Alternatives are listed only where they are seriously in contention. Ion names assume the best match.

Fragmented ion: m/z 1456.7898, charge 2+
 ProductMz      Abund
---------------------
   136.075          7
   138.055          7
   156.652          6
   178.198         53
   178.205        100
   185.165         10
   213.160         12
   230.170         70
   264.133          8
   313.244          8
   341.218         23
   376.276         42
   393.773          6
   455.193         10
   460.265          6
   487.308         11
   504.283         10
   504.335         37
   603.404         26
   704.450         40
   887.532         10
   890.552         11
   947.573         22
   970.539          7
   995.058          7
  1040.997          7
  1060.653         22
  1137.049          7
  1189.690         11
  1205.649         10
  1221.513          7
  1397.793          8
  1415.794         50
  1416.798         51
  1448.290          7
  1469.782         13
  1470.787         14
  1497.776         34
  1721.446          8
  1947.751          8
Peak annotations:
376.28: y1 +K[TMT6plex]
504.34: y2 +Q
603.40: y3 +V
704.45: y4 +T
890.55: y6 +SV
947.57: y7 +G
1060.65: y8 +L
1189.69: y9 +E
1415.79: y11 +PE
995.06: y14++ +SEK[TMT6plex]
213.16: b2 +VL
341.22: b3 +Q
504.28: b4 +Y
1497.78: b10
487.31: y2-NH3
1397.79: y11-H2O
185.17: a2
1469.78: a10
455.19: internal QYY
136.08: Y immonium
230.17: tag ion
1416.80: y11 M+1
1470.79: a10 M+1
Peptide: VLQYYQESEK[TMT6plex]PEELGSVTVQK[TMT6plex] - 0.99
PTMs: a TMT 6/10/11-plex tag on K10 and a TMT 6/10/11-plex tag on K21
Explained intensity: 67%
Protein: Mitochondrial carrier homolog 2 (Mtch2, Q791V5)
Taxon: Mus musculus
Stretches of unproven order: V1-L2, Y5-E7, S8-K10, P11-E12, S16-V17

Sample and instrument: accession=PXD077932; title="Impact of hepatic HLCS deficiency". Source species: Mus musculus. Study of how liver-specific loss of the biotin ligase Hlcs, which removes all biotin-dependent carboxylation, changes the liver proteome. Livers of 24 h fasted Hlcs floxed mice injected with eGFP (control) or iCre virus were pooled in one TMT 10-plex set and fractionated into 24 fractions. Sample conditions: run type: fraction series; material: liver; genotype: Hlcs floxed; time: 24 h fasted; tmt mix: eGFP-injected control and iCre-injected Hlcs liver knockout; fraction: 1. Protease: trypsin. The instrument in this experiment was Orbitrap Fusion Lumos; ions were fragmented by HCD.